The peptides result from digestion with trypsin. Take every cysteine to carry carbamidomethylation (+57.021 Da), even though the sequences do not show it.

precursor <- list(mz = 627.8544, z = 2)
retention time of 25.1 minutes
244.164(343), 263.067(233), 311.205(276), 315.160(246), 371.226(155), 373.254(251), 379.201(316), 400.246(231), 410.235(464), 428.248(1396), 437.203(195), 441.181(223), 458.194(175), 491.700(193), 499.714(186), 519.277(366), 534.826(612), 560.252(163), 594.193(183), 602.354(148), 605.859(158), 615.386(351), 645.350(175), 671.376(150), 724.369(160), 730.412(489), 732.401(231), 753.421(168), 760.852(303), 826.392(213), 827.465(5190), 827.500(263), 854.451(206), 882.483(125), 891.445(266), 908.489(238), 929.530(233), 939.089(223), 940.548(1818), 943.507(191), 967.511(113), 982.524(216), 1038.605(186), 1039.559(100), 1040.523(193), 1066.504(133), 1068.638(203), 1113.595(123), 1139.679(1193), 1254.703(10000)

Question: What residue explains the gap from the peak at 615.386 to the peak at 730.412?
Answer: Gap of 115.026 observed, consistent with residue mass 115.027 for aspartate (D).

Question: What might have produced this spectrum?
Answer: DAKLPDIEVVR
Match confidence: near certain, 99%
Other possibilities: none

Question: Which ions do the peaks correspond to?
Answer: 315.16 is b3, 373.25 is y3, 410.24 is b4-H2O, 428.25 is b4, 534.83 is y9++, 615.39 is y5, 730.41 is y6, 753.42 is b7, 827.47 is y7, 940.55 is y8, 1068.64 is y9, 1139.68 is y10, 1254.70 is precursor